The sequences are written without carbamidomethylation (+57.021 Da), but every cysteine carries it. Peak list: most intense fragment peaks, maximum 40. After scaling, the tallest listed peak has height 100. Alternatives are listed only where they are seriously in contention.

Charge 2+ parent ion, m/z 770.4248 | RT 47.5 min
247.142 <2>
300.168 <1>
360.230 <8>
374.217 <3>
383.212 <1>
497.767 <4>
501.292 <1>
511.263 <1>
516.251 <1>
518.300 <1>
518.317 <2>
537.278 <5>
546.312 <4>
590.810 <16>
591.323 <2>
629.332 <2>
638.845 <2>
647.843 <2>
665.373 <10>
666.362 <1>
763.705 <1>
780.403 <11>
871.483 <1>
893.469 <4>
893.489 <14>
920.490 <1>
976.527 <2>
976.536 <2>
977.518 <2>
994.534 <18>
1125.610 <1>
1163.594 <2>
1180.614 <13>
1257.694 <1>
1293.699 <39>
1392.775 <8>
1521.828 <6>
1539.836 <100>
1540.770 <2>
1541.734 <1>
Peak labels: 374.217 y4 | 537.278 y5 | 665.373 y6 | 780.403 y7 | 893.489 y8 | 994.534 y9 | 497.767 y9++ | 1180.614 y10 | 590.810 y10++ | 1293.699 y11 | 1392.775 y12 | 247.142 b2 | 360.230 b3 | 546.312 b4 | 647.843 b11++ | 976.527 y9-H2O | 977.518 y9-NH3 | 1163.594 y10-NH3 | 638.845 b11-H2O++ | 518.317 a4 | 1539.836 precursor
Potential peptides:
1) FVLWTIDKYAGAR: 99%
Modified residues: none | Formula: C74H110N18O18 | Calculated monoisotopic mass: 1538.8245 Da | Matched intensity: 89% | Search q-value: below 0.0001 | Precursor neutral mass: 1538.835 Da

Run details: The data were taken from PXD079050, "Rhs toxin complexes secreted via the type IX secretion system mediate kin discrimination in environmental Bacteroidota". In terms of species, the sample is from Chryseobacterium nematophagum. Recorded for this sample: material: culture supernatant (secreted proteins); time: overnight culture; extract: TCA precipitation. The peptides come from proteins digested with trypsin. For these measurements the instrument was timsTOF HT.